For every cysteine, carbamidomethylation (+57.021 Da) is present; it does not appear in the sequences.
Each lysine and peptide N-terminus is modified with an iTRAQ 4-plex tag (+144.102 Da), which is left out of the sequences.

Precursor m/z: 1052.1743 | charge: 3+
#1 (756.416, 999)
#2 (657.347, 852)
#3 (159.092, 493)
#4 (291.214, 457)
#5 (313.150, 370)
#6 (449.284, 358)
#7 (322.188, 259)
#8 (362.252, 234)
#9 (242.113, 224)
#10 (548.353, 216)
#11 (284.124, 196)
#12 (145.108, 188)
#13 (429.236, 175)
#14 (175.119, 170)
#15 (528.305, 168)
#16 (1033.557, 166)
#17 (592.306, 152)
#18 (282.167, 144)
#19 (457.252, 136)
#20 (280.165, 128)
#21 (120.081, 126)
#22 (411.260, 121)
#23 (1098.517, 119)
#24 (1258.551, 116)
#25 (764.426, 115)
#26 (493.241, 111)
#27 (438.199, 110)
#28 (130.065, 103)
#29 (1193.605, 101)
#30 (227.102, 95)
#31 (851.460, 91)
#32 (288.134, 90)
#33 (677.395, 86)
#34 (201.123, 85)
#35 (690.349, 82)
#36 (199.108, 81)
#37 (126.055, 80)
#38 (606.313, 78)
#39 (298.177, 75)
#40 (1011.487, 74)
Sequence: HFVEVPEGATWAEVTVCSCSSEVSAK [0.99]
Mods: only the fixed ones
Matched intensity: 73%
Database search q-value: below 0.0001
Protein's organism: Mus musculus
Neutral mass: 3153.501 Da
Identified fragments: F immonium at 120.081; intact tag at 145.108; W immonium at 159.092; PE-CO internal at 199.108; VT internal at 201.123; PE internal at 227.102; b1 at 282.167; PEG internal at 284.124; TW internal at 288.134; y1 at 291.214; y2 at 362.252; b2 at 429.236; y3 at 449.284; b3 at 528.305; y4 at 548.353; b10^2+ at 606.313; b4 at 657.347; y5 at 677.395; b11-H2O^2+ at 690.349; b5 at 756.416; y6 at 764.426; y7 at 851.460; y8 at 1011.487; y9 at 1098.517; b10-H2O at 1193.605; y10 at 1258.551

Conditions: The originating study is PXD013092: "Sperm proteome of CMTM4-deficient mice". The analysed material came from Mus musculus. The sample: material: sperm; itraq mix: Cmtm4 knockout and wild type. The proteins underwent trypsin digestion. MS used: Q Exactive.